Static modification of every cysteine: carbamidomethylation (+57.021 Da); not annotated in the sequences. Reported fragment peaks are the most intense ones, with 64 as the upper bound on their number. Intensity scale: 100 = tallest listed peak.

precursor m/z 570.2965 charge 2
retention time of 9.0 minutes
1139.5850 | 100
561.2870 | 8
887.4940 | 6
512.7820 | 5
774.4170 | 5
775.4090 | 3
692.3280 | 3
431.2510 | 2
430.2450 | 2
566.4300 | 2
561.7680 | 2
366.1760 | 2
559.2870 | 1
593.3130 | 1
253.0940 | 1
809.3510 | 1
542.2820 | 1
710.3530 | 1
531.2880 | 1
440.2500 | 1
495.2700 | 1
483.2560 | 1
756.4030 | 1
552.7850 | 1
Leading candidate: DHLSKEPGTR
Confidence: almost certain, 99%
Modifications: none
Calculated mass: 1138.5731 Da
Explained intensity: 87%
Taxon: Chlamydomonas reinhardtii
Residues whose order the peaks leave open: S4-K5, P7-R10
Identified fragments: b(2) at 253.09, b(3) at 366.18, y(4) at 430.25, y(9) 2+ at 512.78, y(5) at 559.29, parent-H2O 2+ at 561.29, b(6)-H2O at 692.33, b(6) at 710.35, y(7)-H2O at 756.40, y(7) at 774.42, y(8) at 887.49, parent at 1139.59

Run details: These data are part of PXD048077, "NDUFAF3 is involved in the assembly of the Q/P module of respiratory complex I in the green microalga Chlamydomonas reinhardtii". The specimen is from Chlamydomonas reinhardtii. The sample: material: purified mitochondria; extract: immunoprecipitation eluate. Proteolysis: trypsin. Instrument of acquisition: Q Exactive.